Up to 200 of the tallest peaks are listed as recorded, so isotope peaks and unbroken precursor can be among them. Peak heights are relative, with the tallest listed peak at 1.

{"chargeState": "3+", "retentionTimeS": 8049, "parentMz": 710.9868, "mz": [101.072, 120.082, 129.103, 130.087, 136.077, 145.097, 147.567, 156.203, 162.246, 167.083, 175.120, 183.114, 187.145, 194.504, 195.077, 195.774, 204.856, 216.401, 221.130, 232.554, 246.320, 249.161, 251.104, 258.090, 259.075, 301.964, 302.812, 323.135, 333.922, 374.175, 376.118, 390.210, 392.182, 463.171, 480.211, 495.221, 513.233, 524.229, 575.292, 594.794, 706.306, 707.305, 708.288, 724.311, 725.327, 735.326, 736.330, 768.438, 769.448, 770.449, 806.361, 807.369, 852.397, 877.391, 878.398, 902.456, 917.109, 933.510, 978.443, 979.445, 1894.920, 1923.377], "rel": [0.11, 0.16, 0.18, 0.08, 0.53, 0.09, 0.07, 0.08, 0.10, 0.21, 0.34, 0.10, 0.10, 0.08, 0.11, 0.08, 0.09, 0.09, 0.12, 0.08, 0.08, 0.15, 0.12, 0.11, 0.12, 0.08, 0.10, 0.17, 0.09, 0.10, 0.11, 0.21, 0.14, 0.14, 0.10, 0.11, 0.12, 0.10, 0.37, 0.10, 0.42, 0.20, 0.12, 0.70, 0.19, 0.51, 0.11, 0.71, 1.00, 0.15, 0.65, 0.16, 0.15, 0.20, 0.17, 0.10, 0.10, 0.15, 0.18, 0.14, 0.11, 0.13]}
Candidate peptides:
#1 QM(ox)FGPFPSSSATAAC(cam)NATNR [90%]
Calculated mass: 2129.9259 Da | Precursor error: +6.0 ppm
Peaks accounted for:
ion	m/z
b6+	724.311
y7+	806.361
y6+	735.326
b6-H2O+	706.306
y5+	575.292
y1+	175.120
y3+	390.210
b6-H2O+ isotope	707.305
y8+	877.391
y9+	978.443
y8+ isotope	878.398
y7+ isotope	807.369
imm(F)	120.082
y9+ isotope	979.445
b4-NH3+	463.171
b2-NH3+	259.075
a1+	101.072
b2-H2O+	258.090
y6+ isotope	736.330

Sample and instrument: The sample was sourced from Homo sapiens. Experimental condition: material: cell line. The digesting enzyme was trypsin. Fragmentation mode: HCD.